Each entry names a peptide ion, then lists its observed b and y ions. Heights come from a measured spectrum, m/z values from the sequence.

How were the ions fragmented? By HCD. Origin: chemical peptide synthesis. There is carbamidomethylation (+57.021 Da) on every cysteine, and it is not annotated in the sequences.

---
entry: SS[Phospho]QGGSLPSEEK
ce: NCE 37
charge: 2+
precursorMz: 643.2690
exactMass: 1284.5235
MZ: [147.113, 255.038, 276.155, 383.096, 405.198, 492.230, 589.283, 702.367, 789.399, 846.420, 903.442]
y: [100, 10, 140, 30, 60, 110, 999, 100, 60, 130, 470]
ann: ["y1", "b2", "y2", "b3", "y3", "y4", "y5", "y6", "y7", "y8", "y9"]

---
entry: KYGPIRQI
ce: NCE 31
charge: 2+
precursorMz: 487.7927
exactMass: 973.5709
MZ: [292.166, 313.703, 349.187, 416.262, 529.346, 626.398, 683.420, 846.483]
y: [70, 30, 20, 30, 20, 140, 999, 829]
ann: ["b2", "y5^2+", "b3", "y3", "y4", "y5", "y6", "y7"]

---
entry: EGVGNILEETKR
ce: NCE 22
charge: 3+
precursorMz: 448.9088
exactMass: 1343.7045
MZ: [187.071, 267.156, 331.677, 388.219, 444.761, 501.783, 530.293, 533.304, 579.828, 608.338, 662.347, 775.431]
y: [30, 20, 90, 380, 380, 250, 999, 30, 80, 40, 50, 30]
ann: ["b2", "y4^2+", "y5^2+", "y6^2+", "y7^2+", "y8^2+", "y9^2+", "y4", "y10^2+", "y11^2+", "y5", "y6"]